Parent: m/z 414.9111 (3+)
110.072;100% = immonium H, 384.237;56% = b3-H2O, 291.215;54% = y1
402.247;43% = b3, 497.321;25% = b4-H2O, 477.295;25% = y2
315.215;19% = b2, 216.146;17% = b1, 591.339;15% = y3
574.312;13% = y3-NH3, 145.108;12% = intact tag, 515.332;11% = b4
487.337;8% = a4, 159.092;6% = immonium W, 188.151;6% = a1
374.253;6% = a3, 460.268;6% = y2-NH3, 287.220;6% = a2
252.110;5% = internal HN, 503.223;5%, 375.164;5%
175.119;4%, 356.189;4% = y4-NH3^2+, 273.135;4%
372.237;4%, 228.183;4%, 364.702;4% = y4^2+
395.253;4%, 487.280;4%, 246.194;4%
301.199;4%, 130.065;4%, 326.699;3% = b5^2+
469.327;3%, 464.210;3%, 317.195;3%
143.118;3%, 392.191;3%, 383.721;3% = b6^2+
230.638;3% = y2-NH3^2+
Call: [+144.1021]-AVSLHNWK[+144.1021]
Posterior probability: 99%
Alternative assignments: -
PTMs: an iTRAQ 4-plex tag on the N-terminus and an iTRAQ 4-plex tag on K8
Theoretical neutral mass: 1241.7124 Da
Intensity explained: 88%
Cleavages seen: 7 of 7
Protein match: Ly6/PLAUR domain-containing protein 4 (Lypd4, Q8BVP6)
Organism: Mus musculus
Observed mass: 1241.711 Da
Order not shown by the fragments: none

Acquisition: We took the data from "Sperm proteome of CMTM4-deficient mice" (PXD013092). organism=Mus musculus. Sample details: material: sperm; itraq mix: Cmtm4 knockout and wild type. Protease for the digest: trypsin. Spectra from Q Exactive.